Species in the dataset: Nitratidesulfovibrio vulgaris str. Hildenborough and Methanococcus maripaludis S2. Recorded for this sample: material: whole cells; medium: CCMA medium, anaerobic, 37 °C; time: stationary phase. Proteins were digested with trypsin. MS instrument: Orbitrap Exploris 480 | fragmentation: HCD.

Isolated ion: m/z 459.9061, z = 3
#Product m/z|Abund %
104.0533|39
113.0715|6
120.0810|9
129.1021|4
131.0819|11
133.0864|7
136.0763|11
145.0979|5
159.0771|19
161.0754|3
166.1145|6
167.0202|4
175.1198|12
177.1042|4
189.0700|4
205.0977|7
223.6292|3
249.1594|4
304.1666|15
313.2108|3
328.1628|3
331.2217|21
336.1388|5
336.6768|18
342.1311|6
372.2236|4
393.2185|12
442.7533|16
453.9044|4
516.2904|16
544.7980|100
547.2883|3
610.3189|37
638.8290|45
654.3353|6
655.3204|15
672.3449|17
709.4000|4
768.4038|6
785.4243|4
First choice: TGMGFVLPEDRR
Match probability: 99%
Mods: none
Monoisotopic mass: 1376.6871 Da
Precursor mass error: +6.8 ppm
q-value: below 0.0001
Taxon: Nitratidesulfovibrio vulgaris
Explained peaks: y9++ (544.80) | y11++ (638.83) | immonium M (104.05) | y10++ (610.32) | y2 (331.22) | b2 (159.08) | y5++ (336.68) | y5 (672.34) | y7++ (442.75) | y8++ (516.29) | int GFV (304.17) | y5-NH3 (655.32) | y1 (175.12) | y6++ (393.22) | a2 (131.08) | immonium F (120.08) | int GF (205.10) | int PED (342.13) | y5-H2O (654.34) | y2++ (166.11) | y6-NH3 (768.40) | int MGF (336.14) | int GF-CO (177.10) | int GM (189.07) | y6 (785.42) | precursor-H2O+++ (453.90) | y3++ (223.63) | y2-H2O (313.21) | int GM-CO (161.08) | y5-NH3++ (328.16)